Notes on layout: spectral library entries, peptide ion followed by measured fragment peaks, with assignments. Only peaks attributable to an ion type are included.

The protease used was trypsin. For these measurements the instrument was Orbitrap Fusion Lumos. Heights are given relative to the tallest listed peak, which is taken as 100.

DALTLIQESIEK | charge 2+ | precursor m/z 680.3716
<peaks>
129.102 <100> = y1-H2O
130.086 <28> = y1-NH3
147.113 <45> = y1
159.077 <32> = a2
187.071 <62> = b2
258.145 <17> = y2-H2O
300.156 <35> = b3
383.193 <50> = b4-H2O
401.204 <27> = b4
476.273 <36> = y4
496.277 <26> = b5-H2O
605.315 <24> = y5
716.343 <29> = y6-NH3
733.373 <49> = y6
846.458 <93> = y7
959.541 <61> = y8
1060.587 <56> = y9
</peaks>
Confidence: confident

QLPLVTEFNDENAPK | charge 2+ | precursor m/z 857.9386
<peaks>
147.112 <19> = y1
214.155 <100> = a2
224.139 <16> = b2-H2O
242.150 <20> = b2
244.166 <36> = y2
310.213 <23> = internal PLV
315.129 <18> = internal ENA
315.205 <15> = y3
322.177 <36> = b3-NH3
429.241 <16> = y4
558.289 <15> = y5
787.361 <25> = y7
934.429 <33> = y8
1063.474 <25> = y9
1263.602 <35> = y11
1473.727 <40> = y13
1474.725 <40> = y13 M+1
</peaks>
Confidence: confident